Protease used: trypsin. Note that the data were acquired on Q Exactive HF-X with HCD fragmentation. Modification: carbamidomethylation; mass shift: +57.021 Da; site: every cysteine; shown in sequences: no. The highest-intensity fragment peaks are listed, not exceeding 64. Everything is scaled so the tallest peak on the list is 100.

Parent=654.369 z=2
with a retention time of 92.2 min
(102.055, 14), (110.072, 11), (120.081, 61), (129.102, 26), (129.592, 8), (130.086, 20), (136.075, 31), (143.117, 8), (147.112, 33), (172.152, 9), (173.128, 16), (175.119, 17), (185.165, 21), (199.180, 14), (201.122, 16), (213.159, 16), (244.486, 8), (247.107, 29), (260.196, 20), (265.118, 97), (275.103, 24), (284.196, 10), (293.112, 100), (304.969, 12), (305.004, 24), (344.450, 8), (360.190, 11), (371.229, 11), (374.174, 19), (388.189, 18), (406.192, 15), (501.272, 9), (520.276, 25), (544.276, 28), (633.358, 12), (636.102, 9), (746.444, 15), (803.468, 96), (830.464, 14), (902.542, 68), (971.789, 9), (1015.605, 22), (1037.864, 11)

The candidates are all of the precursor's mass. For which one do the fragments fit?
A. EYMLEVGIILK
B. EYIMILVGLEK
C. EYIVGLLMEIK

Selected: C, EYIVGLLMEIK.

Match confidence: 0.99
Fragment annotation: 102.055: a(1), 129.102: y(1)-H2O, 130.086: y(1)-NH3, 136.075: Imm-Y, 147.112: y(1), 185.165: int(IV-CO), 213.159: int(IV), 260.196: y(2), 265.118: a(2), 275.103: b(2)-H2O, 284.196: int(GLL), 293.112: b(2), 371.229: y(3)-H2O, 374.174: int(LME), 388.189: b(3)-H2O, 406.192: b(3), 520.276: y(4), 544.276: b(5)-H2O, 633.358: y(5), 746.444: y(6), 803.468: y(7), 902.542: y(8), 1015.605: y(9)